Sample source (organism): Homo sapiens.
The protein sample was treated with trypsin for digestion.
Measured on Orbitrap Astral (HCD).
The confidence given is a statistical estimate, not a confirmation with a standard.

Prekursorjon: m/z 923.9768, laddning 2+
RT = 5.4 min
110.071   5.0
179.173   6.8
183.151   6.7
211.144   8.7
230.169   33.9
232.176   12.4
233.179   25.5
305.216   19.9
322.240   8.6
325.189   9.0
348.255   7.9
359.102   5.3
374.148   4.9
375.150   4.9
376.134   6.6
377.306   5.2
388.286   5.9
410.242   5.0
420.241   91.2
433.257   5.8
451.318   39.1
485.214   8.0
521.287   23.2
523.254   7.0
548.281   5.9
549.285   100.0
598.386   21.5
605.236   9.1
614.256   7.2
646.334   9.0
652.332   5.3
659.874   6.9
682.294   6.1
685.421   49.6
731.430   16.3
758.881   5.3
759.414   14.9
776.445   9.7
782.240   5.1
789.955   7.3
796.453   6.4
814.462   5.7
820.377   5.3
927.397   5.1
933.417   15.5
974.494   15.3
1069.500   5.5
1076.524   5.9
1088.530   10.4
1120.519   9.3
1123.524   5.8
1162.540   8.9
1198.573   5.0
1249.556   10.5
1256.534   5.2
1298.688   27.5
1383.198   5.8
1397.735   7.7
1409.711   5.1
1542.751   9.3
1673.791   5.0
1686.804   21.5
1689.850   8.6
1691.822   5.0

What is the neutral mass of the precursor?
The m/z less the proton mass (1.00728), all multiplied by 2, is 1845.939 Da.

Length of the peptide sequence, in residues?
Peptide length = 10 residues.

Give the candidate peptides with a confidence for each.
(tmtpro)-DEPINC(cam)ESFK(tmtpro) (near certain, 99%)

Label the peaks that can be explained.
m/z 183.151: int(PI-CO)
m/z 211.144: int(PI)
m/z 305.216: cleaved tag
m/z 325.189: int(PIN)
m/z 420.241: b(1)
m/z 451.318: y(1)
m/z 485.214: int(PINC(cam))
m/z 521.287: a(2)
m/z 549.285: b(2)
m/z 598.386: y(2)
m/z 614.256: int(PINC(cam)E)
m/z 646.334: b(3)
m/z 685.421: y(3)
m/z 759.414: b(4)
m/z 796.453: y(4)-H2O
m/z 814.462: y(4)
m/z 974.494: y(5)
m/z 1088.530: y(6)
m/z 1162.540: b(7)
m/z 1249.556: b(8)
m/z 1298.688: y(8)
m/z 1409.711: y(9)-H2O

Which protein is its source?
Receptor-type tyrosine-protein phosphatase zeta (PTPRZ1, P23471), residues 2139 to 2148.

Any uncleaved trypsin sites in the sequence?
No, none.

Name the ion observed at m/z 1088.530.
The peak at m/z 1088.530 is the ion y(6), which here means the last 6 residues (NCESFK), charge 1+.

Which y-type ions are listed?
y1, y2, y3, y4, y5, y6 and y8.